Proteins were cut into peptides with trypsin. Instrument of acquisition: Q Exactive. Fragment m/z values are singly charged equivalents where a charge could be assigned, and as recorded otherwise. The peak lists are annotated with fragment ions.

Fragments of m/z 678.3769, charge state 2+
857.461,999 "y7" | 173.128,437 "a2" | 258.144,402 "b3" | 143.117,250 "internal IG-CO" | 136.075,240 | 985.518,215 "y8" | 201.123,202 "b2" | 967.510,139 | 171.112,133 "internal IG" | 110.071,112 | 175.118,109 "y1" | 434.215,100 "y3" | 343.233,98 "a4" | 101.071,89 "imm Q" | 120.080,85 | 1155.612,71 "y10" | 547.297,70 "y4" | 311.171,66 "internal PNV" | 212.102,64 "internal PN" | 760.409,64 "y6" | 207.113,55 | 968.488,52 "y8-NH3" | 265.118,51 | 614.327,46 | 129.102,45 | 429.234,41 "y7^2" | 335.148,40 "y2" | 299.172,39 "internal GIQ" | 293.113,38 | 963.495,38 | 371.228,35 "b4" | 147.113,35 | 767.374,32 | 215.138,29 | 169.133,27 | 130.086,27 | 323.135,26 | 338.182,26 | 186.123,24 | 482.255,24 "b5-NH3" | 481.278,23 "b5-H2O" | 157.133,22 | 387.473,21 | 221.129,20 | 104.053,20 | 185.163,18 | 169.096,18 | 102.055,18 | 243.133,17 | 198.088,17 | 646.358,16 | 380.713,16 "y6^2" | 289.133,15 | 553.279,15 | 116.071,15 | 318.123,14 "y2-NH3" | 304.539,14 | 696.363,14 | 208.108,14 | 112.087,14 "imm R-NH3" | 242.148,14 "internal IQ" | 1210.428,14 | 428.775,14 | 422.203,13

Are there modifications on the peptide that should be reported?
Yes. Modification list: carbamidomethylation on C11.

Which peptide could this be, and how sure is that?
SIGIQPNVIVC[+57.0215]R
Estimated confidence: confident

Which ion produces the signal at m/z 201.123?
The peak at m/z 201.123 comes from b2, that is, the first 2 residues (SI), charge 1+.

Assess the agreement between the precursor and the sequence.
The theoretical m/z is 678.3768, which gives an error of +0.1 ppm.

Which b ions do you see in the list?
b2, b3 and b4.